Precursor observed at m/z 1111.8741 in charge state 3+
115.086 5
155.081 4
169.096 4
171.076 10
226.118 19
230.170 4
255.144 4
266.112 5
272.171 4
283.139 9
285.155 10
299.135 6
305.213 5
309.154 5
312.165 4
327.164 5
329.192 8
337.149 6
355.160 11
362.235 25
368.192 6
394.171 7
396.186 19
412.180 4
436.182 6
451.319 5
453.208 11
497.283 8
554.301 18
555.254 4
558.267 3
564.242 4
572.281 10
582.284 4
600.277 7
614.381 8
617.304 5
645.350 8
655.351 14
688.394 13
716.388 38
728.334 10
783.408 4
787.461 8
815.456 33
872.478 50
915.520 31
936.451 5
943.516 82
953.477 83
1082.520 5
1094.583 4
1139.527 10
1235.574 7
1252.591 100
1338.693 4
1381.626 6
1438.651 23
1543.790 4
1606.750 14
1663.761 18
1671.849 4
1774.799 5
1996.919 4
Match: (tmtpro)-GP(ox)P(ox)GAVGAP(ox)GPQGFQGPAGEP(ox)GEP(ox)GQTGPAGPR (likely, 70%)
Measured neutral mass: 3332.600 Da
Assignments: 272.171 [y2] | 329.192 [y3] | 497.283 [y5] | 554.301 [y6] | 655.351 [y7] | 783.408 [y8] | 953.477 [y10] | 1082.520 [y11] | 1252.591 [y13] | 1381.626 [y14] | 1438.651 [y15] | 1606.750 [y17] | 1663.761 [y18] | 362.235 [b1] | 645.350 [b4] | 716.388 [b5] | 815.456 [b6] | 872.478 [b7] | 943.516 [b8] | 1338.693 [b12] | 255.144 [y2-NH3] | 312.165 [y3-NH3] | 936.451 [y10-NH3] | 1774.799 [y19-NH3] | 688.394 [a5] | 787.461 [a6] | 915.520 [a8] | 155.081 [int. GP] | 169.096 [int. PA] | 171.076 [int. P(ox)G] | 226.118 [int. PQ] | 283.139 [int. GPQ] | 285.155 [int. GAVG] | 299.135 [int. P(ox)GQ] | 327.164 [int. TGPA] | 355.160 [int. P(ox)P(ox)GA] | 396.186 [int. P(ox)GPQ] | 453.208 [int. P(ox)GPQG] | 558.267 [int. PQGFQ] | 600.277 [int. P(ox)GPQGF] | 305.213 [whole tag]

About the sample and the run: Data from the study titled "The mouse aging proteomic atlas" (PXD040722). The origin of the sample is Mus musculus. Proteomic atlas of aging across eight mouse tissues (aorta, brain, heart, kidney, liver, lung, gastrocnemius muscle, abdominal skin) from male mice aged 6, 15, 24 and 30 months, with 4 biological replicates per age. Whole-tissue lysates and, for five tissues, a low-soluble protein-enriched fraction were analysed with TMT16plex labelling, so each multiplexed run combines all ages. Recorded for this sample: strain: C57BL/6J; genotype: wild type; mixed in run: ages 6, 15, 24 and 30 months. Digest: trypsin. MS used: Orbitrap Fusion Lumos.